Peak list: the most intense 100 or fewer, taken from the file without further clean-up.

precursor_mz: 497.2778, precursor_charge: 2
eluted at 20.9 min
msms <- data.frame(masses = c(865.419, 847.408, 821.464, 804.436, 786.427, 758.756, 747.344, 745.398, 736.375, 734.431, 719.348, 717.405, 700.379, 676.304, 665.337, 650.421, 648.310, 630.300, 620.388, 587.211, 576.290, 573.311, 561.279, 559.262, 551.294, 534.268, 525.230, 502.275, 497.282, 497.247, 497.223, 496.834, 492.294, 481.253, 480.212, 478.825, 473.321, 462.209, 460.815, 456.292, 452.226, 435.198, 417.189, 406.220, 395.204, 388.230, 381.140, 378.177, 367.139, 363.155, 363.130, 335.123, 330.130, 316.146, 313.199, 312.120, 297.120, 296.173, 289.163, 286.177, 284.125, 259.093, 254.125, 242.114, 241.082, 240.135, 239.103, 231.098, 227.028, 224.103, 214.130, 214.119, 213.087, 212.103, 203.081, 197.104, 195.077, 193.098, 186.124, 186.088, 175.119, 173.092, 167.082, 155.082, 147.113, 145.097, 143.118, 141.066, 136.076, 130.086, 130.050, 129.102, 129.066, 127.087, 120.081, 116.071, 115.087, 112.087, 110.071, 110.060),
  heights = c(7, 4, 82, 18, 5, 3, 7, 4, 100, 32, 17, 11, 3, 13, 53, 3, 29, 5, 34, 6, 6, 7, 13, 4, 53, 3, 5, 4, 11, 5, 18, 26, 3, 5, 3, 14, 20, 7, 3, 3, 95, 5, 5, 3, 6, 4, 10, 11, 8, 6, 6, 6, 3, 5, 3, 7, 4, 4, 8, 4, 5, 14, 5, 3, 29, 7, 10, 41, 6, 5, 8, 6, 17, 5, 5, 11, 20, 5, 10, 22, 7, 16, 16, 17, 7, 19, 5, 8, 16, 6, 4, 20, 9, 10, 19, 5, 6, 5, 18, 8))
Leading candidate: ATSNFARVK, probability 0.99
Mods: none
Elemental formula: C43H72N14O13
Calculated monoisotopic mass: 992.5403 Da
Error: +0.7 ppm
Bond coverage: 5 of 8
Protein: Dedicator of cytokinesis protein 8 (DOCK8, Q8NF50)
Taxon: Homo sapiens
Precursor neutral mass: 992.541 Da
Order taken from the database: A1-T2, A6-V8
Identified fragments: 147.113 = y1, 473.321 = y4, 620.388 = y5, 734.431 = y6, 821.464 = y7, 173.092 = b2, 129.102 = y1-H2O, 130.086 = y1-NH3, 456.292 = y4-NH3, 717.405 = y6-NH3, 804.436 = y7-NH3, 155.082 = b2-H2O, 242.114 = b3-H2O, 145.097 = a2, 497.282 = p(2+), 112.087 = imm. R-NH3, 120.081 = imm. F
Further peaks fit a co-eluting peptide: EEANVGRGY (2+), giving 239.103 = y2, 259.093 = b2, 330.130 = b3, 395.204 = y3, 452.226 = y4, 551.294 = y5, 665.337 = y6, 736.375 = y7, 865.419 = y8

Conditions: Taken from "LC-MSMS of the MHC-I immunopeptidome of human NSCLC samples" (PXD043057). The sample was sourced from Homo sapiens. The sample: material: lung tumor tissue; clinical group: non-small cell lung carcinoma; extract: MHC class I immunoprecipitation (W6/32), eluted peptides. Protease: none. The peptides were measured on orbitrap.